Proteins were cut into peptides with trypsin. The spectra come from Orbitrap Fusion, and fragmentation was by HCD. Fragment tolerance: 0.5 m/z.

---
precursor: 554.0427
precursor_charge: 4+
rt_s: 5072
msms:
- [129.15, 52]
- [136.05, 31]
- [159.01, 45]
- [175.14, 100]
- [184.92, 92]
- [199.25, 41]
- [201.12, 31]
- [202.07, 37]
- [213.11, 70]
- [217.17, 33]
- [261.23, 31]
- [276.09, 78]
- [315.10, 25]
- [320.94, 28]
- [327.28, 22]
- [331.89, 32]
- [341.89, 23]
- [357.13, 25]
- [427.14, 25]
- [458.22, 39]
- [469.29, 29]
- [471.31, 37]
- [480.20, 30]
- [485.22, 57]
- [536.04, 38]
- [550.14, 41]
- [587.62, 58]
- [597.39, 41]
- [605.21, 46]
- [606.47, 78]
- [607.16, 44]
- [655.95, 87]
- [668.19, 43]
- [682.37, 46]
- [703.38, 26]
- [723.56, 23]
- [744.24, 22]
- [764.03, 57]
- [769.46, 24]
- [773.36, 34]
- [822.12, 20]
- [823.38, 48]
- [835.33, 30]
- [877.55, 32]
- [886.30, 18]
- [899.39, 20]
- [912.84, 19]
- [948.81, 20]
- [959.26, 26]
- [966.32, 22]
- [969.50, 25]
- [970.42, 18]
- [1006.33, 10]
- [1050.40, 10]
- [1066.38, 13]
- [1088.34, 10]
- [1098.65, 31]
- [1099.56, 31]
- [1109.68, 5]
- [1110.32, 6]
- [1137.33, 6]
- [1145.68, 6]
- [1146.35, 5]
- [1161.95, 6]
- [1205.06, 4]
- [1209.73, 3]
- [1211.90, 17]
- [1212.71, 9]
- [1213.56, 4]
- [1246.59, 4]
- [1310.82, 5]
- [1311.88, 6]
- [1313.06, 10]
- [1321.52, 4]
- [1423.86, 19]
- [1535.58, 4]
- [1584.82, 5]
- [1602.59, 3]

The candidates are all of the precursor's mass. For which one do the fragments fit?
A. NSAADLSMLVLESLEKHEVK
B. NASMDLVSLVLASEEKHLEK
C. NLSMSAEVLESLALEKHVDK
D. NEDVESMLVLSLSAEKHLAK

(A)
Tally of matched b and y ions: 15 for A, 7 for B, 3 for C and 4 for D.

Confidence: almost certain
Annotation: 129.15 is y1-H2O; 202.07 is b2; 320.94 is y5 2+; 327.28 is b4-NH3; 357.13 is y3-H2O; 606.47 is y10 2+; 655.95 is y11 2+; 703.38 is y12-H2O 2+; 769.46 is y6; 773.36 is b8-NH3; 886.30 is b9-NH3; 969.50 is y8; 970.42 is y8 iso1; 1006.33 is y18 2+; 1050.40 is y19 2+; 1098.65 is y9; 1211.90 is y10; 1212.71 is y10 iso1; 1310.82 is y11; 1423.86 is y12